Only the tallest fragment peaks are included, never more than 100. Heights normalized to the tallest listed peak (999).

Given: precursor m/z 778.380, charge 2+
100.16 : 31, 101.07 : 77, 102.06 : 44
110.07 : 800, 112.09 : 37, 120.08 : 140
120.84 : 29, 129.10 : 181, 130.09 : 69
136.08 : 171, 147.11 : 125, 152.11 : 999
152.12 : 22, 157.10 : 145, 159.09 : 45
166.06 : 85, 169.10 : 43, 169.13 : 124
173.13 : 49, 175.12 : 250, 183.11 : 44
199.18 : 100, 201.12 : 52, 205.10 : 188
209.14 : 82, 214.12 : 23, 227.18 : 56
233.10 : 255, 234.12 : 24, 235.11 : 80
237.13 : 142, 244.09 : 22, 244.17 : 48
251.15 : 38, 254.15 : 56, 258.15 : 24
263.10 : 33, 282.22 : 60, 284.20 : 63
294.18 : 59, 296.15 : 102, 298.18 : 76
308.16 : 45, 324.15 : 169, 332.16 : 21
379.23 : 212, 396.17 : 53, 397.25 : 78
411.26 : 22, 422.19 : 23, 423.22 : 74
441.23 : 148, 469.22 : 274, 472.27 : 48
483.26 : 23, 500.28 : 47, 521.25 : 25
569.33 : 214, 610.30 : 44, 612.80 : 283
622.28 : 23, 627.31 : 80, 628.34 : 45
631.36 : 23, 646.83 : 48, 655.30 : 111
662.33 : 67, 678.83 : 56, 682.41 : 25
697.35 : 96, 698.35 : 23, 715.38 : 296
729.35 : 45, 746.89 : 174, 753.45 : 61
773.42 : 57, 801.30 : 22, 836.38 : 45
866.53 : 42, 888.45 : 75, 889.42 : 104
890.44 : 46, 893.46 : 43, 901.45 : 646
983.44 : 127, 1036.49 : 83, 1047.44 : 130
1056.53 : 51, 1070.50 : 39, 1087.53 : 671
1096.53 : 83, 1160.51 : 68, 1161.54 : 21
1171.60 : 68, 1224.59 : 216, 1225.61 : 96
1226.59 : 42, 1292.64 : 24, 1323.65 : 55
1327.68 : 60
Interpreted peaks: 101.07 [immonium Q] | 102.06 [immonium E] | 110.07 [immonium H] | 112.09 [immonium R-NH3] | 159.09 [immonium W] | 175.12 [y1] | 205.10 [a2] | 209.14 [int VH-CO] | 233.10 [b2] | 237.13 [int VH] | 296.15 [int HW-CO] | 324.15 [int HW] | 332.16 [b3] | 441.23 [a4] | 469.22 [b4] | 483.26 [y3-NH3] | 500.28 [y3] | 612.80 [y8++] | 627.31 [a5] | 628.34 [y4] | 655.30 [b5] | 662.33 [y9++] | 697.35 [y5-H2O] | 698.35 [y5-NH3] | 715.38 [y5] | 901.45 [y6] | 1070.50 [y7-NH3] | 1087.53 [y7] | 1224.59 [y8] | 1323.65 [y9]
Rank 1: TMVHWWSQK(+68.03)ER
Reliability: confident
Runners-up: none found
PTMs: crotonylation on K9
Formula: C71H102N20O18S
Calculated mass: 1554.7402 Da
From protein: Glycerol-3-phosphate transporter (glpT, P08194)
Location: 144-154

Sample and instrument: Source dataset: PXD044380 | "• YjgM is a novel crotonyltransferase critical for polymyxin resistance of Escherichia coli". Organism of origin: Escherichia coli. The study asks whether lysine crotonylation occurs in Escherichia coli and how the crotonyltransferase YjgM affects polymyxin resistance through crotonylation of PmrA. Crotonylated peptides were enriched from whole-cell protein digests and analysed by LC-MS/MS. Only one wild-type run is deposited here. Recorded for this sample: material: whole-cell protein; genotype: wild type; extract: crotonyl-lysine peptide enrichment. The proteins were cleaved with trypsin. Fragmentation was carried out by HCD, with Q Exactive as the instrument.